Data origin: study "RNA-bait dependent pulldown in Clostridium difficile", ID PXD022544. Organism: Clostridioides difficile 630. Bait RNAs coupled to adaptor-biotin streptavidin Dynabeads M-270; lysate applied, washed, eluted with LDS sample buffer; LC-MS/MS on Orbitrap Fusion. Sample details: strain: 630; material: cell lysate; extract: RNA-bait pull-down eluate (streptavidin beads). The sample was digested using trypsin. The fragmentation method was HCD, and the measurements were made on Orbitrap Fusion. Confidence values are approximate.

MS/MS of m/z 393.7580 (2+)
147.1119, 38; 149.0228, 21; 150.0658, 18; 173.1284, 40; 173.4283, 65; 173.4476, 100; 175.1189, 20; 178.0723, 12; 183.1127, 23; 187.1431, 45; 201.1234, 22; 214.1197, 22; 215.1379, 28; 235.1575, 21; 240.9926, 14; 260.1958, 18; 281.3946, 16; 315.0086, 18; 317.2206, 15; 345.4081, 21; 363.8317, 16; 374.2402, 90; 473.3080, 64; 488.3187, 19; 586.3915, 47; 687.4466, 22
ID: SLLVNLK (0.85); else VTIVGGLK (0.05)
Another sequence also explains some of the peaks.
Mods: none | Elemental formula: C36H67N9O10 | Calculated mass: 785.5011 Da | Mass error: +0.5 ppm | Bond coverage: 5 of 6 | Observed mass: 785.501 Da | Residues whose order the peaks leave open: S1-L2
What each peak is (best match):
147.1119  y1
173.1284  a2
183.1127  b2-H2O
201.1234  b2
214.1197  internal VN
260.1958  y2
374.2402  y3
473.3080  y4
586.3915  y5